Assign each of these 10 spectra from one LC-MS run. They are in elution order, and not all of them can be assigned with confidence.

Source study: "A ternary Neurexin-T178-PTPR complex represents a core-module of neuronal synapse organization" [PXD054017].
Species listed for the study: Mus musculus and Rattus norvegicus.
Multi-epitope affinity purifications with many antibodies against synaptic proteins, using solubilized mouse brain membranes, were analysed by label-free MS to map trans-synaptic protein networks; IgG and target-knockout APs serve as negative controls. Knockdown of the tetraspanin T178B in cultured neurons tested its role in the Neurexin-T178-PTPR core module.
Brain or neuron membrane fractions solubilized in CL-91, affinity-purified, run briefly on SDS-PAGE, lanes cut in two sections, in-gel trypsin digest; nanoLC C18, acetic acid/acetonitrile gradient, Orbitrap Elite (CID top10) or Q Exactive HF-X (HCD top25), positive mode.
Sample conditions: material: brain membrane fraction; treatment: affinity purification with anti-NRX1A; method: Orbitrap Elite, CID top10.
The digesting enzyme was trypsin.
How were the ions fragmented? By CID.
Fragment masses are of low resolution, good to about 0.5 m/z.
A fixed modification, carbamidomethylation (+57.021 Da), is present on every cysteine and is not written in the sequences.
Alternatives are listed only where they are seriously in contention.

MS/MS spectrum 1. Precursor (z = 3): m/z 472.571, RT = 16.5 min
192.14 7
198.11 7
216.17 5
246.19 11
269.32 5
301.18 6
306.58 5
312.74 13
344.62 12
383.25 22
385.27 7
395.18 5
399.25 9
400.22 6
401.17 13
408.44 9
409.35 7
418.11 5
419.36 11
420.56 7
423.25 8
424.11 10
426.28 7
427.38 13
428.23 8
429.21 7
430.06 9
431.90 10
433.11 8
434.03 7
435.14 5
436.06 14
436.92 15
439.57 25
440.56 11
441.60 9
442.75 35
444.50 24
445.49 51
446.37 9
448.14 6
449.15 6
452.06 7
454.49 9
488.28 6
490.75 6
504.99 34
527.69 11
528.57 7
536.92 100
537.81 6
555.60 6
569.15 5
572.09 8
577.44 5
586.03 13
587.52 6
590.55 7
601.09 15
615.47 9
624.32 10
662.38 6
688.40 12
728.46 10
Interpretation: AGSKPSSLSM(+15.99)AHGR(+14.02), 85%; alternatively none of these, 15%
Modified residues: oxidation on M10 and methylation on R14
Order not shown by the fragments: A1-S3, M10-A11, G13-R14
Annotation: y10++ (536.92), y3 (383.25), y11++ (601.09), y7++ or y11+++ (401.17), b12++ (586.03), y6 (688.40), y2 (246.19), b8 (728.46), b9++ (408.44), b9-H2O++ (399.25), b7 (615.47), b5-H2O (423.25), b3-H2O (198.11), y9++ (488.28), b3 (216.17)

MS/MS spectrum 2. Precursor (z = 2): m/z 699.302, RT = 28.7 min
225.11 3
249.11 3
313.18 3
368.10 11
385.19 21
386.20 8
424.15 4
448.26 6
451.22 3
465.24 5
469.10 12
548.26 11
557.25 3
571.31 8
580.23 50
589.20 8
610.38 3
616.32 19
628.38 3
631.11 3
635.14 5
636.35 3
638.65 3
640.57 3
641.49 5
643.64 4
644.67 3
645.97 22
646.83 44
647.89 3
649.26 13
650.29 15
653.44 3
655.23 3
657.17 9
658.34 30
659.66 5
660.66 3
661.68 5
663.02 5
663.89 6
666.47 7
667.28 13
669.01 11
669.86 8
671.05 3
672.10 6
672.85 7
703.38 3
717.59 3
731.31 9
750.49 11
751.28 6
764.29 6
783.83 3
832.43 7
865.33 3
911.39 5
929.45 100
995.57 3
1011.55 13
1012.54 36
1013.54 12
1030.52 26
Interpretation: GYM(+15.99)TPTS(+27.99)PAGSER, 90%
Modified residues: oxidation on M3 and formylation on S7
Order not shown by the fragments: G1-Y2, P8-A9, G10-R13
Annotation: y9 (929.45), y11-H2O++ (580.23), y10 (1030.52), y6 (616.32), b6 (667.28), b6-H2O (649.26), b4 (469.10), b5-H2O (548.26), b3 (368.10), y7 (731.31), y11++ (589.20), y8 (832.43), y4 (448.26), b7-H2O (764.29), y9++ (465.24), y9-H2O (911.39), b4-H2O (451.22)

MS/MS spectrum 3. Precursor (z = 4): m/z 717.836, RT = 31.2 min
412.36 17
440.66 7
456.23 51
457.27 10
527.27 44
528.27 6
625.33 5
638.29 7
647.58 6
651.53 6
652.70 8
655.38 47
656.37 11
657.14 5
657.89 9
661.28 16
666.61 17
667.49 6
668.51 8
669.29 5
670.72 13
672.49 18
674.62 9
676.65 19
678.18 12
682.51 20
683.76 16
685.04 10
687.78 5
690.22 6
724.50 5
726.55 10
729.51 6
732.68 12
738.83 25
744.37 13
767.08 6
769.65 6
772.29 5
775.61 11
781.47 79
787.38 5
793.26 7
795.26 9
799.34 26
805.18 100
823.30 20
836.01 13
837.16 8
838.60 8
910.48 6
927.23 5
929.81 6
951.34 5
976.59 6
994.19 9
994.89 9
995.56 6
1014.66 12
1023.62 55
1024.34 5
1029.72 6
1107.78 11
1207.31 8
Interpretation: GGGPSPTSGAPSPSHHSSSGGS(+27.99)SGPAQAPALR, 15%; alternatively GGGPSPTSGAPSPSHHSSSGGSS(+27.99)GPAQAPALR, 15%; alternatively GGGPSPTSGAPSPSHHSSS(+27.99)GGSSGPAQAPALR, 10%; alternatively GGGPS(+27.99)PTSGAPSPSHHSSSGGSSGPAQAPALR, 5%; alternatively none of these, 55%
Annotation (best match): b28+++ (805.18), b27+++ (781.47), b24++ (1023.62), y4 (456.23), y6 (655.38), y5 (527.27), b26+++ (738.83), y8 (823.30), y8++ (412.36), b24-H2O++ (1014.66), b26++ (1107.78), y6 isotope (656.37), y4 isotope (457.27), y7 (726.55), b23++ (994.89), y27+++ (838.60), y9++ (440.66), b18++ (793.26), y16++ (729.51), y5 isotope (528.27), b22++ (951.34)

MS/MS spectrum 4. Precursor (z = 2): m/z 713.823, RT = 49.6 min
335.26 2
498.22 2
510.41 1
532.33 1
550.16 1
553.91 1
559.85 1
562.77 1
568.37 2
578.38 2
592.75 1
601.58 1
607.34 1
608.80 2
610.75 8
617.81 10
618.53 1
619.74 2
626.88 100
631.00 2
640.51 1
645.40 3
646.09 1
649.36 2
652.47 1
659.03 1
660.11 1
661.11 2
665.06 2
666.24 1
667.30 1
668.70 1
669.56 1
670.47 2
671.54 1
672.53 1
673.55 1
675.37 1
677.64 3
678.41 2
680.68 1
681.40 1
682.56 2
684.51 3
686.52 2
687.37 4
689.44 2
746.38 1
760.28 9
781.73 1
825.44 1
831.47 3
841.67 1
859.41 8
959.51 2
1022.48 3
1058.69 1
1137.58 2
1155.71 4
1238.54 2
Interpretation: STTN(+0.98)YVDFYSTK, 98%
Modified residues: deamidation on N4
Order not shown by the fragments: T3-N4, F8-K12
Annotation: y6 (760.28), y7 (859.41), y10-H2O++ (610.75), y8 (1022.48), y5 (645.40), y10++ (619.74), y10 (1238.54), y11++ (670.47)

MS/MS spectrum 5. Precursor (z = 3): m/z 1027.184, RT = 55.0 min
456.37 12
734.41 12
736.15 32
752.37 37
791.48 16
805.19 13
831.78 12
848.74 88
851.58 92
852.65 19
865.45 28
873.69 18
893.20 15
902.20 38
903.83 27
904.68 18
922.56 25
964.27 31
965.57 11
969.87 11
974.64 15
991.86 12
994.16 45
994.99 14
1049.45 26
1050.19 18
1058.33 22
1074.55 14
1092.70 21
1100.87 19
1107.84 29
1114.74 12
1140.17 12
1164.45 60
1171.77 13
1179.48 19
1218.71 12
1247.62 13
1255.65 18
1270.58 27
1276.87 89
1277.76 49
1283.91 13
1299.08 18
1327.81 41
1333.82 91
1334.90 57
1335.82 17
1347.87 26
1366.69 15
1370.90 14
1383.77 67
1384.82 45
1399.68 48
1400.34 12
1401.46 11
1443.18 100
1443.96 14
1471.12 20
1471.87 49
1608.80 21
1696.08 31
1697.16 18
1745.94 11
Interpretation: HGSGSGGPDLVQYQ(+0.98)PQHGPGLSAPQGLAPLR, 40%; alternatively HGSGSGGPDLVQYQPQ(+0.98)HGPGLSAPQGLAPLR, 30%; alternatively HGSGSGGPDLVQYQPQHGPGLSAPQGLAPLR at M+1, 10%; alternatively HGSGSGGPDLVQ(+0.98)YQPQHGPGLSAPQGLAPLR, 5%
Annotation (best match): y29++ (1443.18), y8 (851.58), y14 (1333.82), y13 (1276.87), y17++ (848.74), y22++ (1164.45), y14 isotope (1334.90), y30++ (1471.87), y13 isotope (1277.76), y28++ (1399.68), y26++ (1327.81), b18++ (902.20), b9 (752.37), y15++ (736.15), y17 (1696.08), b10 (865.45), y24++ (1270.58), y9 (922.56), b12 (1092.70), y8 isotope (852.65), b13 (1255.65), y17 isotope (1697.16), y25++ (1299.08), b14-H2O (1366.69), b12-H2O (1074.55), b9-H2O (734.41), y4 (456.37), b25-H2O++ (1218.71)

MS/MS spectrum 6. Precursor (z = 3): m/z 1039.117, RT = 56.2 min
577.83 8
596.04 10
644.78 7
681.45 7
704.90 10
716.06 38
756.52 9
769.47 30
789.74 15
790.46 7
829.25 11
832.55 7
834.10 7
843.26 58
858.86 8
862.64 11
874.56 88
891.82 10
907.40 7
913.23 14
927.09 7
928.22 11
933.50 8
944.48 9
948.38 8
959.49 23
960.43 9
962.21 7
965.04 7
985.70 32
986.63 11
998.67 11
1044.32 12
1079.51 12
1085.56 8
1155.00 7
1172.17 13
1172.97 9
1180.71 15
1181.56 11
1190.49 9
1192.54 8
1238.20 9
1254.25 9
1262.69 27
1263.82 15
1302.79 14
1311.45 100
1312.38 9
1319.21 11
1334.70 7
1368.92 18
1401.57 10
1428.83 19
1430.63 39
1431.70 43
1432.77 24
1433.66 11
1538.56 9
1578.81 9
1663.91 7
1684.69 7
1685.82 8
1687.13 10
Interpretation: SYEDPYCDDRVHFPASTDYSTQ(+0.98)YGLK, 45%; alternatively SYEDPYCDDRVHFPASTDYSTQYGLK at M+1, 15%; alternatively SYEDPYCDDR(+0.98)VHFPASTDYSTQYGLK, 10%; alternatively none of these, 30%
Annotation (best match): y22++ (1311.45), y22+++ (874.56), b13++ (843.26), y13 (1431.70), y13++ (716.06), y17++ (985.70), b12++ (769.47), y21++ (1262.69), y13 isotope (1432.77), b24++ (1428.83), y23++ (1368.92), y14++ (789.74), y20-H2O++ (1172.17), b14++ (891.82), b21++ (1254.25), y14 (1578.81), y15++ (858.86), b13 isotope (1685.82), b15++ (927.09), b13 (1684.69), b13-H2O++ (834.10), y12 (1334.70)

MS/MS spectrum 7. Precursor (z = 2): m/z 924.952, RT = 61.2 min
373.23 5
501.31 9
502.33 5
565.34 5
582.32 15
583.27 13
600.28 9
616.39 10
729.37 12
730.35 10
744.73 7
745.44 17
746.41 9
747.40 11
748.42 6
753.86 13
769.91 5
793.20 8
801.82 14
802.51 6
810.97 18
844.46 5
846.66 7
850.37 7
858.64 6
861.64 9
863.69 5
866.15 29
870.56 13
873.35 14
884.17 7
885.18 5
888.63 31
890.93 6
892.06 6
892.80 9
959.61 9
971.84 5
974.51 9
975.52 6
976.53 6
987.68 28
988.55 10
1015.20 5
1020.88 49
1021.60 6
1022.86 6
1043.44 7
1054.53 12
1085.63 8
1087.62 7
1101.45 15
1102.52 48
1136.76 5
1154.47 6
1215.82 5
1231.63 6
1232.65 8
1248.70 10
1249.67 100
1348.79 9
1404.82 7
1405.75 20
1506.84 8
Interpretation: DLNTGVFNN(+0.98)QENEILK, 70%; alternatively DLNTGVFN(+0.98)NQENEILK, 25%
Annotation (best match): y10 (1249.67), y9 (1102.52), y12 (1405.75), y14++ (810.97), y6 (745.44), b6-H2O (582.32), y13++ (753.86), b7-H2O (729.37), b7 (747.40), y8 (988.55), y5 (616.39), b5 (501.31), y11 (1348.79), b6 (600.28), y6 isotope (746.41), y10-NH3 (1232.65), y9-NH3 (1085.63), y13 (1506.84), b10-NH3 (1087.62), y10-H2O (1231.63), b7 isotope (748.42), b8-NH3 (844.46), y4 (502.33), y3 (373.23)

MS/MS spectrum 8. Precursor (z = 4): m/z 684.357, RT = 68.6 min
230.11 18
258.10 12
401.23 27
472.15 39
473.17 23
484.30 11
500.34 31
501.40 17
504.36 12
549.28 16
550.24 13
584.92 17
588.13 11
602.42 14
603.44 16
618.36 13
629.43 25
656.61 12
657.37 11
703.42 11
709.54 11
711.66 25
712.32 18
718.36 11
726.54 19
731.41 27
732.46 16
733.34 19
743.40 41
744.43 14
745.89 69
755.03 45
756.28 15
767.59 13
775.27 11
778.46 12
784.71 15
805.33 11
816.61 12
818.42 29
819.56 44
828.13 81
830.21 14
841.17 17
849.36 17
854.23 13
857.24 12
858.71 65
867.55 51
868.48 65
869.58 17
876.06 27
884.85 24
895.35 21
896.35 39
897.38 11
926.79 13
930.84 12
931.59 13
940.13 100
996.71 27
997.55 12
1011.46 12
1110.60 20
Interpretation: SNRN(+0.98)DDYTLSVRPPVYLNEVILR, 55%; alternatively SN(+0.98)RNDDYTLSVRPPVYLNEVILR, 40%
Annotation (best match): b16++ (940.13), y14++ (828.13), b19+++ (745.89), b15++ (858.71), y19+++ (755.03), y6 (743.40), y4 (500.34), b17++ (996.71), y3 (401.23), y5 (629.43), y15++ (884.85), b12++ (712.32), b15-H2O++ or b7-NH3 (849.36), y13++ (784.71), y6 isotope (744.43), b5 (588.13)

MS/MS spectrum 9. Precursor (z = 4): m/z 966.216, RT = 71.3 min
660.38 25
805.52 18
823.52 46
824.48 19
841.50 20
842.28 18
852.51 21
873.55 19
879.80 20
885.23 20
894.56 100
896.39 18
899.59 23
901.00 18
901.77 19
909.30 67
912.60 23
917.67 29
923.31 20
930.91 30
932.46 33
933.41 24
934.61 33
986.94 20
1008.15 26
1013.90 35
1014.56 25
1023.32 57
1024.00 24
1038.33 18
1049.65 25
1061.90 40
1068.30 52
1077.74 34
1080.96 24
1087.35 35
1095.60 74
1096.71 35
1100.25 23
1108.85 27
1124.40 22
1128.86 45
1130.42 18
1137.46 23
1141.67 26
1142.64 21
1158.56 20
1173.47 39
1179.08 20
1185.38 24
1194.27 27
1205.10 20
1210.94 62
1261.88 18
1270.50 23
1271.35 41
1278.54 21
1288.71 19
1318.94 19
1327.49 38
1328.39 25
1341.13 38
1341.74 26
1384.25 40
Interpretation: KGGVNGLTGDLEFGEN(+0.98)GGNPNVHFEILGTNYGEELGR, 35%; alternatively KGGVNGLTGDLEFGENGGNPNVHFEILGTNYGEELGR at M+1, 15%; alternatively KGGVN(+0.98)GLTGDLEFGENGGNPNVHFEILGTNYGEELGR, 15%; alternatively KGGVNGLTGDLEFGENGGN(+0.98)PNVHFEILGTNYGEELGR, 10%; alternatively none of these, 25%
Annotation (best match): y10 (1095.60), b19++ (909.30), y18++ (1023.32), b31+++ (1068.30), y7 (823.52), b25++ (1271.35), b27++ (1384.25), b34+++ (1173.47), b32+++ (1087.35), y10 isotope (1096.71), y20++ (1108.85), b12 (1141.67), y6 (660.38), b10 (899.59), y21++ (1137.46), b12 isotope (1142.64), b18++ (852.51), b13 (1288.71), y7 isotope (824.48)

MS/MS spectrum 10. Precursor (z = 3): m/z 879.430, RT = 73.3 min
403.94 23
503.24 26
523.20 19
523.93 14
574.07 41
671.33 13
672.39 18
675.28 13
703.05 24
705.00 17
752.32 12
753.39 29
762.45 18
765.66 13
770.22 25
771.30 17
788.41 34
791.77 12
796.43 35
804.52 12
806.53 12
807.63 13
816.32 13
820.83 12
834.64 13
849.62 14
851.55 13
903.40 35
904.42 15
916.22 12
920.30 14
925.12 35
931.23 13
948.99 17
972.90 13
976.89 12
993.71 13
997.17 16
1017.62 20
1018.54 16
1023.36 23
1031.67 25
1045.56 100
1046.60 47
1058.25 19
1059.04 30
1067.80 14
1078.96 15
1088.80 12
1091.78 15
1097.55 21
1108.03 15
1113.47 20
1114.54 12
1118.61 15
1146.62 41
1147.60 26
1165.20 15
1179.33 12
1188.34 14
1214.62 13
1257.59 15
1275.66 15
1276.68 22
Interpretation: CENVATLDPITFETPESFIS(+27.99)LPK, 40%; alternatively CENVATLDPITFETPES(+27.99)FISLPK, 40%; alternatively none of these, 20%
Annotation (best match): y9 (1045.56), y9 isotope (1046.60), y10 (1146.62), y10++ or b5 (574.07), b14++ (796.43), y16++ (925.12), b8 (903.40), b7 (788.41), y10 isotope (1147.60), b4 (503.24), b18-H2O++ (1017.62), b10 (1113.47), y13++ (762.45), y11 (1275.66), b8 isotope (904.42), y19++ (1067.80), b11 (1214.62), b6 (675.28), b10 isotope (1114.54)